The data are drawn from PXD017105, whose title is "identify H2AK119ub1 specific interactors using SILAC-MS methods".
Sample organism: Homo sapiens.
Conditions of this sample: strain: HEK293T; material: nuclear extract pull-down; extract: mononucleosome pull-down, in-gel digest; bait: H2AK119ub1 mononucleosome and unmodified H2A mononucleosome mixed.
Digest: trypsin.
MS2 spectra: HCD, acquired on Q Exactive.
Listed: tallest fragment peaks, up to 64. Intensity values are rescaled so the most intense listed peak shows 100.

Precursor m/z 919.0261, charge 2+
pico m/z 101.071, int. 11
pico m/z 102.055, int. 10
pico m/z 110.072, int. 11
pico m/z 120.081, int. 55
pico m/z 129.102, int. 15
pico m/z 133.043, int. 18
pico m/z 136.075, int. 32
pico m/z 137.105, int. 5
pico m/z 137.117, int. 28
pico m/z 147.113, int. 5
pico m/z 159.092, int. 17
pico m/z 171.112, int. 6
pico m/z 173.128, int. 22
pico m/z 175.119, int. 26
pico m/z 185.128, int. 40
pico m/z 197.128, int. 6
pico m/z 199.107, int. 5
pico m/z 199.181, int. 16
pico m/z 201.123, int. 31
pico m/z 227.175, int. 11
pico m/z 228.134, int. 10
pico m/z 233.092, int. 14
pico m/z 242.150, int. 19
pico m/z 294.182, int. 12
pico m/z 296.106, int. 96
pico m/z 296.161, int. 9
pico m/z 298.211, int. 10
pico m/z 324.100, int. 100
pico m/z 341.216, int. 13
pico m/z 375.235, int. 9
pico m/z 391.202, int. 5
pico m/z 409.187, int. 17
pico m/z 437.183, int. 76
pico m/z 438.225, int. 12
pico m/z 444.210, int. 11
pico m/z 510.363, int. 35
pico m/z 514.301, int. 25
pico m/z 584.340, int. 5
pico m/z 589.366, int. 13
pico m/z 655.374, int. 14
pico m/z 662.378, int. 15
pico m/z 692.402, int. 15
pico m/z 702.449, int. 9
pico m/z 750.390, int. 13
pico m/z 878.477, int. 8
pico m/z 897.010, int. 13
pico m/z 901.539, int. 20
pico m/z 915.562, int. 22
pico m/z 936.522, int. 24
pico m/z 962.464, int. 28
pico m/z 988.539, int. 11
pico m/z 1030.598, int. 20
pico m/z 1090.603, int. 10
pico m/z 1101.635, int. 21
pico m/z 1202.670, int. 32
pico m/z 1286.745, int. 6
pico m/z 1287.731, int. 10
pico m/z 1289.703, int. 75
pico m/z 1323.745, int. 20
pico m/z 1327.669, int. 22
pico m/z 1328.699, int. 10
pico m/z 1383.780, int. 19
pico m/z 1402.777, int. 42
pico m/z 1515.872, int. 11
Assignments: y1 at 185.128 | y2 at 298.211 | y4 at 510.363 | y7 at 901.539 | y11 at 1323.745 | y11++ at 662.378 | b2 at 201.123 | b4 at 514.301 | b8 at 936.522 | a2 at 173.128 | imm F at 120.081 | imm Y at 136.075
Suggested sequence: TVFR(+10.01)PPLDIYDVLIR(+10.01) [likely]